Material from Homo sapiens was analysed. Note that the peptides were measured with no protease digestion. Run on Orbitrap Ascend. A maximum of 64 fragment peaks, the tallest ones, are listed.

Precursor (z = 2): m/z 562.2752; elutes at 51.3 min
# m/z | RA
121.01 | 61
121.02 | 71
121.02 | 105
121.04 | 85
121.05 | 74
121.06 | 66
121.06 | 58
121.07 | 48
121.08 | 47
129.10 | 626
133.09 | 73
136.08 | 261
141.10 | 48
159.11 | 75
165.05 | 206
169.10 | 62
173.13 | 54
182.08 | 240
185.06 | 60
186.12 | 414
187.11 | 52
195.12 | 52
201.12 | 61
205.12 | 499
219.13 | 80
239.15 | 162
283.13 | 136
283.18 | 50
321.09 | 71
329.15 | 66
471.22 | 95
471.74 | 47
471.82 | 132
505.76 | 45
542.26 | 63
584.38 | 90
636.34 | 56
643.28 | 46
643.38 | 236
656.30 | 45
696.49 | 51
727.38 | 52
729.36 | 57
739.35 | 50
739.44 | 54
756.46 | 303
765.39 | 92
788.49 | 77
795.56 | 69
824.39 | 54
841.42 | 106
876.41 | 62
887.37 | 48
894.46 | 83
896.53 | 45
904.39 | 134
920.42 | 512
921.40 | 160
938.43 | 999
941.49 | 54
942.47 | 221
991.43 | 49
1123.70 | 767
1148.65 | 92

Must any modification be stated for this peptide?
No, none.

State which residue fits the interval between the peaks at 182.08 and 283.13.
Delta = 101.05; match: threonine (T) (residue mass 101.05).

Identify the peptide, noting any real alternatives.
GKPPFEANTY
Reliability: firm, 99%

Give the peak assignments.
136.08 -> imm Y; 169.10 -> b_2-NH3+; 182.08 -> y_1+; 186.12 -> b_2+; 283.13 -> y_2+; 283.18 -> b_3+; 471.22 -> int(PPFE); 542.26 -> int(PPFEA); 727.38 -> b_7+; 824.39 -> b_8-NH3+; 841.42 -> b_8+; 920.42 -> y_8-H2O+; 921.40 -> y_8-NH3+; 938.43 -> y_8+; 942.47 -> b_9+

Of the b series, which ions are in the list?
b2, b3, b7, b8 and b9.

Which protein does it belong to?
Aurora kinase A (AURKA, O14965), residues 325 to 334.